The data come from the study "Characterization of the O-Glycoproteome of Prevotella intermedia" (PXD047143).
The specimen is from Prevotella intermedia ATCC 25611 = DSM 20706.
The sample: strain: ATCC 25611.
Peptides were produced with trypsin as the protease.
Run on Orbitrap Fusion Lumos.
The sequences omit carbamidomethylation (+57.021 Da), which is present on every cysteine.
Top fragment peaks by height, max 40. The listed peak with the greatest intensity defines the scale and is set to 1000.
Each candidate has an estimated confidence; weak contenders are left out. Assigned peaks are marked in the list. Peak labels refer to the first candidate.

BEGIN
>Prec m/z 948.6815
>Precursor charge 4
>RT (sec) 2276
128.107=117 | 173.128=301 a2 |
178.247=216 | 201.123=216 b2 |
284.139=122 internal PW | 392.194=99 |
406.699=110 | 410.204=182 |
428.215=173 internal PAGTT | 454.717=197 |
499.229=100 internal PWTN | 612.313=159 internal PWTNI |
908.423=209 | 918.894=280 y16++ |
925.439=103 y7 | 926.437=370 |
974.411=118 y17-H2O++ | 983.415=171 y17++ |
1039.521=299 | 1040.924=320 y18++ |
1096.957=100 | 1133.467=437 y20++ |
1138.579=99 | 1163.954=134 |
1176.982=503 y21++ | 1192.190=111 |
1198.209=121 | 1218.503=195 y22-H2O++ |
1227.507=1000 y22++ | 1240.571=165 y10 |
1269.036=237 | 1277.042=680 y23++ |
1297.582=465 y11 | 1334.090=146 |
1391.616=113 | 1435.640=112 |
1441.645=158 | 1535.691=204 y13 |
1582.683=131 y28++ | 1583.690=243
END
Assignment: VTPAGTTPWTNIVTSGQDEGEDTHGPSMNSERYEK
Reliability: 90%
Runners-up: -
Modified residues: none
Calculated mass: 3790.7017 Da
Mass error: -1.3 ppm
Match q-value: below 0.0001
Precursor neutral mass: 3790.697 Da
Residues whose order the peaks leave open: V1-T2, P3-T7, P8-I12, G16-Q17, G20-D22, T23-H24, P26-M28, N29-K35